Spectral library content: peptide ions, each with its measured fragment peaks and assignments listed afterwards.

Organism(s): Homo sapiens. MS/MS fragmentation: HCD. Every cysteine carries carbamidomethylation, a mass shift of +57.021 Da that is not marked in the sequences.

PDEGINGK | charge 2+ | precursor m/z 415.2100
(129.095; 11)
(129.103; 164) [y1-18]
(130.087; 47) [y1-17]
(141.103; 51)
(143.119; 11)
(147.114; 79) [y1]
(167.082; 14)
(173.987; 14)
(185.094; 393) [a2]
(186.125; 46) [y2-18]
(187.110; 14) [y2-17]
(204.136; 302) [y2]
(213.089; 531) [b2]
(213.994; 24)
(242.001; 11)
(245.079; 56) [DE internal]
(256.132; 56)
(265.131; 12)
(273.158; 17)
(283.142; 89)
(285.159; 19) [GIN internal]
(301.153; 124) [y3-17]
(302.101; 144) [DEG internal]
(318.180; 334) [y3]
(319.165; 51)
(324.959; 17)
(337.834; 12)
(342.132; 123) [b3]
(344.979; 130)
(355.072; 123)
(360.203; 53)
(360.863; 16)
(368.888; 47)
(369.180; 11)
(370.814; 12)
(373.942; 21)
(375.979; 12)
(378.872; 146)
(379.830; 12)
(381.144; 21) [b4-18]
(386.969; 22)
(387.190; 36)
(396.837; 25)
(396.884; 54)
(396.974; 14)
(397.694; 14)
(397.795; 48)
(397.952; 12)
(399.152; 122) [b4]
(406.204; 70) [parent-18^2]
(406.700; 146) [parent-17^2]
(407.191; 20)
(431.264; 44) [y4]
(432.854; 22)
(466.234; 14)
(471.260; 50) [y5-17]
(475.229; 15)
(484.245; 101) [a5]
(488.286; 316) [y5]
(512.241; 61) [b5]
(532.252; 41)
(582.301; 32)
(583.293; 15)
(586.257; 14)
(599.320; 146) [y6-18]
(600.312; 101)
(601.291; 11)
(617.329; 464) [y6]
(619.280; 208)
(626.298; 11)
(666.276; 11) [b7-17]
(697.325; 21)
(714.350; 54) [y7-18]
(715.334; 164) [y7-17]
(716.322; 77)
(732.357; 999) [y7]
(734.309; 297)
(814.124; 11)
P(correct): 99%

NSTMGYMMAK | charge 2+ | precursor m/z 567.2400
(110.072; 91)
(115.050; 55)
(117.425; 24)
(120.080; 35)
(126.534; 30)
(129.066; 68)
(129.094; 23)
(129.102; 341) [y1-18]
(130.086; 174) [y1-17]
(136.076; 74) [immonium Y]
(139.050; 33)
(143.117; 28)
(147.113; 247) [y1]
(157.061; 200)
(157.097; 63)
(157.134; 46)
(163.926; 35)
(165.956; 32)
(171.076; 45)
(174.088; 298) [a2]
(175.119; 72)
(184.070; 33) [b2-18]
(185.056; 62) [b2-17]
(197.128; 31)
(199.181; 50)
(200.140; 44) [y2-18]
(202.082; 333) [b2]
(206.056; 32)
(214.081; 40)
(218.150; 206) [y2]
(223.083; 58)
(223.155; 40)
(227.104; 51)
(227.924; 32)
(240.132; 38)
(251.150; 63)
(267.109; 70)
(268.093; 64)
(285.119; 247) [b3-18]
(303.131; 42) [b3]
(321.652; 45)
(349.191; 277) [y3]
(352.132; 343) [MGY internal]
(374.144; 43)
(436.182; 48)
(480.229; 241) [y4]
(483.172; 61) [MGYM internal]
(504.775; 47)
(538.208; 68)
(554.214; 55)
(562.043; 57)
(585.290; 54)
(632.362; 54)
(643.298; 194) [y5]
(700.316; 999) [y6]
(702.304; 61)
(715.395; 65)
(757.847; 52)
(761.656; 55)
(831.357; 810) [y7]
(905.459; 72)
(932.402; 409) [y8]
(1019.438; 80) [y9]
(1099.302; 53)
P(correct): 90%